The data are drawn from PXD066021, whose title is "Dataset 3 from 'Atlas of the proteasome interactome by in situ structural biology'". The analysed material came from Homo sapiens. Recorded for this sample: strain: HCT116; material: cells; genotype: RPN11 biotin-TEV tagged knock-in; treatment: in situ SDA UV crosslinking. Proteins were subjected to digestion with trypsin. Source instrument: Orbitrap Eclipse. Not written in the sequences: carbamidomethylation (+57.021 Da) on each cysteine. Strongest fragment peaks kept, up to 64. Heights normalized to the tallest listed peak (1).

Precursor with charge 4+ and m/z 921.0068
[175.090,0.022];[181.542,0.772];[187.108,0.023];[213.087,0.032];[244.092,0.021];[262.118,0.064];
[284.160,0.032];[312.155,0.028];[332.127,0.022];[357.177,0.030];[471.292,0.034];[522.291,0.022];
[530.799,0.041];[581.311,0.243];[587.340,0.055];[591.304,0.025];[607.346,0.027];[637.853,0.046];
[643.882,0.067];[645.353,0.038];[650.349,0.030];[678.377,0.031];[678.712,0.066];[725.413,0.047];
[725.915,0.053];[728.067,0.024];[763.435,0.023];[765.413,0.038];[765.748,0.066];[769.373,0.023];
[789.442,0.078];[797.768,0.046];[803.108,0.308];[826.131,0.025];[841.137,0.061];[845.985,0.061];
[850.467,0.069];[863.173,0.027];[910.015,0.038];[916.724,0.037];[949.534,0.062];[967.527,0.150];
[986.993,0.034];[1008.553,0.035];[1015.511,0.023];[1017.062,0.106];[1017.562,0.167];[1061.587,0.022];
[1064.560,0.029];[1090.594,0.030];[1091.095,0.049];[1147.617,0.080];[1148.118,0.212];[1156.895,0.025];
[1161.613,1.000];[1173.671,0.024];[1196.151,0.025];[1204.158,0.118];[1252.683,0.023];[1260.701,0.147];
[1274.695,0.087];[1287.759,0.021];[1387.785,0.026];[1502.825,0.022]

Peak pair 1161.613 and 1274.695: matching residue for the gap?
The residue mass of leucine or isoleucine (L/I) is 113.084, which matches the gap of 113.082.

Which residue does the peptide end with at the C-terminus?
K, that is, lysine.

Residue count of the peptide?
A total of 32 residues.

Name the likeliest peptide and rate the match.
1) ATGKLPINHQIIYQLQDVFNLLPDVSLQEFVK (99%)

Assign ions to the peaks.
187.11 internal VS, 213.09 internal PD, 244.09 internal QD, 262.12 internal FN, 312.16 internal PDV, 357.18 internal LQD, 471.29 b5, 522.29 y4, 530.80 b10 2+, 581.31 y10 2+, 587.34 b11 2+, 637.85 y11 2+, 643.88 b12 2+, 645.35 b17 3+, 650.35 y5, 678.38 b18 3+, 678.71 b18 3+ iso1, 725.41 b13 2+, 725.92 b13 2+ iso1, 763.44 y6, 765.41 b20 3+, 765.75 b20 3+ iso1, 789.44 b14 2+, 803.11 b21 3+, 845.99 b15 2+, 850.47 y7, 910.02 b16 2+, 949.53 y8, 967.53 b17 2+, 1008.55 b18-NH3 2+, 1017.06 b18 2+, 1017.56 b18 2+ iso1, 1064.56 y9, 1090.59 b19 2+, 1091.10 b19 2+ iso1, 1147.62 b20 2+, 1148.12 b20 2+ iso1, 1161.61 y10, 1173.67 b11, 1204.16 b21 2+, 1260.70 b22 2+, 1274.70 y11, 1387.79 y12

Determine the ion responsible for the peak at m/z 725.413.
That peak, m/z 725.413, is b13 2+: the first 13 residues (ATGKLPINHQIIY), charge 2+.

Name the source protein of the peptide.
26S proteasome non-ATPase regulatory subunit 7 (PSMD7, P51665), residues 216 to 247.

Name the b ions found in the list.
b5, b10, b11, b12, b13, b14, b15, b16, b17, b18, b19, b20, b21 and b22.